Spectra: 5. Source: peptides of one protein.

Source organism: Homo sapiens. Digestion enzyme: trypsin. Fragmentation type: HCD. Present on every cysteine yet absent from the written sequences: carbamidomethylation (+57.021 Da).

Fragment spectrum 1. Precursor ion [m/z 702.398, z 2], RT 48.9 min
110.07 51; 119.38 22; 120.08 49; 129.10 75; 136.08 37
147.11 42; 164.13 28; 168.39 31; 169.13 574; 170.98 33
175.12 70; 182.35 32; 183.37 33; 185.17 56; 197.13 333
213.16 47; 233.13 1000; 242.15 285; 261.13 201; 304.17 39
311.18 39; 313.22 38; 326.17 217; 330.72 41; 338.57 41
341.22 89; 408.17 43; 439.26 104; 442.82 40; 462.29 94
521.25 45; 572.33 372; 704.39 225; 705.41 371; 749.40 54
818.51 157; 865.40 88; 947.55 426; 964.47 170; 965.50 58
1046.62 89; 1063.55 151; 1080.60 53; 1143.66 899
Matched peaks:
ion	m/z
y1	147.11
y4	462.29
y7	705.41
y8	818.51
y9	947.55
y10	1046.62
y11	1143.66
y11^2+	572.33
b2	261.13
y1-H2O	129.10
b2-CH4SO	197.13
b11-CH4SO	1080.60
a2	233.13
int(PVE)	326.17
int(LPVE)	439.26
ID: M[+15.9949]LPVELGSVTTLK
Confidence: 99%

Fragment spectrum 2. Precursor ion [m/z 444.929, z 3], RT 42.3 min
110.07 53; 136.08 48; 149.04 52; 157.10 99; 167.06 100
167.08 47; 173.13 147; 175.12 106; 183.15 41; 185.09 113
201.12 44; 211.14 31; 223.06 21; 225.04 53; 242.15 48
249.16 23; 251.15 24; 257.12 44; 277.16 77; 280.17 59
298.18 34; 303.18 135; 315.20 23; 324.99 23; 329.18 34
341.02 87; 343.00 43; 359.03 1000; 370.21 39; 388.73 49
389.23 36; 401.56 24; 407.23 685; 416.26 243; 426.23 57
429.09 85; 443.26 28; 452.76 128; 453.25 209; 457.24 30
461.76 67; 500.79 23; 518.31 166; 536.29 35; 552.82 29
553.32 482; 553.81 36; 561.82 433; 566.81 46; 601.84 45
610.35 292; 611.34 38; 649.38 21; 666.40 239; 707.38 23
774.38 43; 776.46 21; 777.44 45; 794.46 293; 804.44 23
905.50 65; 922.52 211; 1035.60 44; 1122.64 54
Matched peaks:
ion	m/z
y1	175.12
y2	303.18
y3	416.26
y4	553.32
y4^2+	277.16
y5	666.40
y6	794.46
y7	922.52
y7^2+	461.76
y8	1035.60
y8^2+	518.31
y9	1122.64
y9^2+	561.82
y10^2+	610.35
y10^3+	407.23
b2	211.14
b3	298.18
y4-NH3	536.29
y6-NH3	777.44
y6-NH3^2+	389.23
y7-NH3	905.50
y7-NH3^2+	453.25
y9-H2O^2+	552.82
y10-NH3^2+	601.84
b3-H2O	280.17
a2	183.15
int(PS-CO)	157.10
int(PS-H2O)	167.08
int(SL-CO)	173.13
int(PS)	185.09
int(SL)	201.12
int(LQ)	242.15
int(LH)	251.15
int(QQ)	257.12
int(SLQ)	329.18
int(LQQ)	370.21
int(PSLQ)	426.23
int(SLQQ)	457.24
imm(H)	110.07
ID: IPSLQQLHLQR
Confidence: 99%

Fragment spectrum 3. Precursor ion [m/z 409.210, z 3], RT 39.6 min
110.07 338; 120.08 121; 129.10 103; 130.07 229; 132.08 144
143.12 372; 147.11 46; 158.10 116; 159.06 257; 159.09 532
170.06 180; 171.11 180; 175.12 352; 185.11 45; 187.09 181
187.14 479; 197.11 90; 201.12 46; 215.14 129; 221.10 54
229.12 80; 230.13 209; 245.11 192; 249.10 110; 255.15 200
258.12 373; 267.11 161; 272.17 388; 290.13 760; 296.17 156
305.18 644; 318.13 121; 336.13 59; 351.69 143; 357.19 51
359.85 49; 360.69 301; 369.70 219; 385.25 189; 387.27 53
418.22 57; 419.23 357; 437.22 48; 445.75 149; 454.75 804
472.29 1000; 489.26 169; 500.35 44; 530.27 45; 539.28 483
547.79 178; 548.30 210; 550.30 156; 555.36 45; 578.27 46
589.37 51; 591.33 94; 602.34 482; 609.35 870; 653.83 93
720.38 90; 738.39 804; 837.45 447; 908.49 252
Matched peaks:
ion	m/z
y1	175.12
y2	272.17
y3	385.25
y4	472.29
y5	609.35
y5^2+	305.18
y6	738.39
y6^2+	369.70
y7	837.45
y7^2+	419.23
y8	908.49
y8^2+	454.75
y9^2+	547.79
b2	318.13
y1-NH3	158.10
y2-NH3	255.15
y5-H2O	591.33
y5-H2O^2+	296.17
y6-H2O	720.38
y6-H2O^2+	360.69
y8-H2O^2+	445.75
y9-NH3^2+	539.28
a2	290.13
int(AV-CO)	143.12
int(AV)	171.11
int(SL)	201.12
int(VE)	229.12
int(WA-CO)	230.13
int(EH-H2O)	249.10
int(WA)	258.12
int(EH)	267.11
int(WAV)	357.19
imm(H)	110.07
imm(W)	159.09
ID: MWAVEHSLPR
Confidence: 99%

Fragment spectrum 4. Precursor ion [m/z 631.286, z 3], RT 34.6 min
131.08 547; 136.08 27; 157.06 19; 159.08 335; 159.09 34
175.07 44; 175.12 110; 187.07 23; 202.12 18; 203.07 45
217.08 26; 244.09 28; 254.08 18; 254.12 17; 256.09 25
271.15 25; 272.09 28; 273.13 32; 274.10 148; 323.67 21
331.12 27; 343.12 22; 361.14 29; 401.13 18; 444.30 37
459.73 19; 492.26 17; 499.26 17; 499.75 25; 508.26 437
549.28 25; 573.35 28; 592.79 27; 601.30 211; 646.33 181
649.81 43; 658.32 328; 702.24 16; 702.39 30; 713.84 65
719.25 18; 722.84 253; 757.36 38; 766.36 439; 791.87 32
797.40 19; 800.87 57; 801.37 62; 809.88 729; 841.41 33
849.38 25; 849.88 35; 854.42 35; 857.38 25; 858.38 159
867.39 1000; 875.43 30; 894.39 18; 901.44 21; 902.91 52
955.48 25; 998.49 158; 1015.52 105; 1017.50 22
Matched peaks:
ion	m/z
y1	175.12
y3	444.30
y4	573.35
y5	702.39
y7^2+	459.73
y8	1015.52
y8^2+	508.26
y9^2+	601.30
y10^2+	658.32
y11^2+	722.84
y12^2+	766.36
y13^2+	809.88
y14^2+	867.39
y15^2+	902.91
b2	159.08
b3	274.10
b4	361.14
y7-NH3	901.44
y8-NH3	998.49
y8-H2O^2+	499.26
y8-NH3^2+	499.75
y9-NH3^2+	592.79
y10-NH3^2+	649.81
y11-H2O^2+	713.84
y12-H2O^2+	757.36
y13-H2O^2+	800.87
y13-NH3^2+	801.37
y14-H2O^2+	858.38
y15-NH3^2+	894.39
b3-H2O	256.09
b4-H2O	343.12
a2	131.08
int(SS-H2O)	157.06
int(SS)	175.07
int(AD)	187.07
int(DS)	203.07
int(SE)	217.08
int(EN)	244.09
int(SEN)	331.12
imm(W)	159.09
ID: SADSSENWPSEEEIRR
Confidence: 99%

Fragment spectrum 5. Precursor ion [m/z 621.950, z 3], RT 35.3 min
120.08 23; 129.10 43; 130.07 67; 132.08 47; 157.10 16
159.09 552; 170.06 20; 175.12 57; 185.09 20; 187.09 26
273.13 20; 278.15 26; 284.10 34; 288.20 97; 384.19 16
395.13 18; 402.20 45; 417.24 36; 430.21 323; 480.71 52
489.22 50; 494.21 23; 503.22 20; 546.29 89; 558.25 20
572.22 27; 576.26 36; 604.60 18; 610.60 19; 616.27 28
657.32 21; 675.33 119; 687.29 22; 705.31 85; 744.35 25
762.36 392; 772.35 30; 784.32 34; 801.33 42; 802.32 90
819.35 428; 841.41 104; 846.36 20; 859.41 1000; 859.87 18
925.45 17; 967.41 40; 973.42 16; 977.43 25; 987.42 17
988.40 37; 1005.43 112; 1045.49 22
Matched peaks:
ion	m/z
y1	175.12
y2	288.20
y3	417.24
y4	546.29
y5	675.33
y6	762.36
y7	859.41
y7^2+	430.21
y8	1045.49
b4	402.20
b6	576.26
b7	705.31
b8	819.35
b9	1005.43
b9^2+	503.22
y5-H2O	657.32
y6-H2O	744.35
y7-H2O	841.41
y15-NH3^2+	859.87
b4-H2O	384.19
b6-H2O	558.25
b7-H2O	687.29
b8-H2O	801.33
b8-NH3	802.32
b9-H2O	987.42
b9-NH3	988.40
b9-H2O^2+	494.21
a9	977.43
precursor-NH3^3+	616.27
int(PS-CO)	157.10
int(PS)	185.09
int(PSEEE)	572.22
imm(W)	159.09
ID: KSADSSENWPSEEEIR
Confidence: 99%

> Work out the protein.
Leucine-rich repeat-containing protein 27 (LRRC27, Q9C0I9).

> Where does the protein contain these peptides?
IPSLQQLHLQR (66-76), MLPVELGSVTTLK (128-140), MWAVEHSLPR (170-179), KSADSSENWPSEEEIR (245-260), SADSSENWPSEEEIRR (246-261).

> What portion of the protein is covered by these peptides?
A total of 51 of 530 residues (10%).